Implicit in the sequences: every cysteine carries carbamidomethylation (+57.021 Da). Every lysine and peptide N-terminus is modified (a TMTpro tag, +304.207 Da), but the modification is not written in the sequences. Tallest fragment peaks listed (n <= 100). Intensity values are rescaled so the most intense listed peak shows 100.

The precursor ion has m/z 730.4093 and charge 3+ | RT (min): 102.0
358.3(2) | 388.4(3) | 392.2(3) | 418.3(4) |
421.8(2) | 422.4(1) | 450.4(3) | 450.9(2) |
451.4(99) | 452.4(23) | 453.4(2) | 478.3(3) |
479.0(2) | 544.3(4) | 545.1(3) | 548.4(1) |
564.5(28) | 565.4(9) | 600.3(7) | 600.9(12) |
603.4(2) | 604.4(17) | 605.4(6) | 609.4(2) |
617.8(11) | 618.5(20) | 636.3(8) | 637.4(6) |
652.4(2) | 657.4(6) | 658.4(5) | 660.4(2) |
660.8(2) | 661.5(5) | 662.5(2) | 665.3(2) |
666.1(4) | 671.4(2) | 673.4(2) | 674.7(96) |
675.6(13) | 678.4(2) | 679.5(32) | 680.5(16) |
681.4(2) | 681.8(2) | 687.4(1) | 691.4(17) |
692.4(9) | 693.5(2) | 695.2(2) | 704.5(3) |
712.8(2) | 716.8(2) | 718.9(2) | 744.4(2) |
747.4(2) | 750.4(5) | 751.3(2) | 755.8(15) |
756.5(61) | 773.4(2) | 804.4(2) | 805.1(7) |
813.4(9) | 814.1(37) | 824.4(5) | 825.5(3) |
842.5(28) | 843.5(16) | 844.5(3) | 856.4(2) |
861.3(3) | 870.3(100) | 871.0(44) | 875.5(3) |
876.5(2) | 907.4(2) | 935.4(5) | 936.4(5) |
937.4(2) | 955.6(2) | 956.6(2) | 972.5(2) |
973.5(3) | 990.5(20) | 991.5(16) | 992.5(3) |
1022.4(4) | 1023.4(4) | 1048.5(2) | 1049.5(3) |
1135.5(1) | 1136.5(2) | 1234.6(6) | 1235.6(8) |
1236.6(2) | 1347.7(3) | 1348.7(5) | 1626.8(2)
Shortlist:
* LWSPSDPFLYDLK | 0.99
Mods: only the fixed ones
Chemical formula: C93[13C]14H159N17[15N]4O27
Calculated monoisotopic mass: 2188.2065 Da
Error: -0.2 ppm
Backbone bonds with an ion: 11 of 12
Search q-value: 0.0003
Neutral mass: 2188.206 Da
Order not shown by the fragments: P4-S5
Matched peaks: 418.3 b1, 421.8 y4++, 451.4 y1, 452.4 y1 13C, 478.3 y5++, 544.3 b7++, 564.5 y2, 565.4 y2 13C, 600.3 y7++, 604.4 b2, 605.4 b2 13C, 617.8 b8++, 661.5 y3-H2O, 674.7 b9++, 679.5 y3, 680.5 y3 13C, 691.4 b3, 692.4 b3 13C, 755.8 b10++, 813.4 b11++, 824.4 y4-H2O, 842.5 y4, 843.5 y4 13C, 870.3 b12++, 875.5 b5, 876.5 b5 13C, 990.5 b6, 991.5 b6 13C, 1234.6 b8, 1347.7 b9

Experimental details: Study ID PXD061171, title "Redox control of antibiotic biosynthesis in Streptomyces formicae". The sample derives from Streptomyces formicae. Protease: trypsin. Spectra were acquired by CID fragmentation; the instrument was Orbitrap Eclipse. Fragment m/z values are accurate only to about 0.5.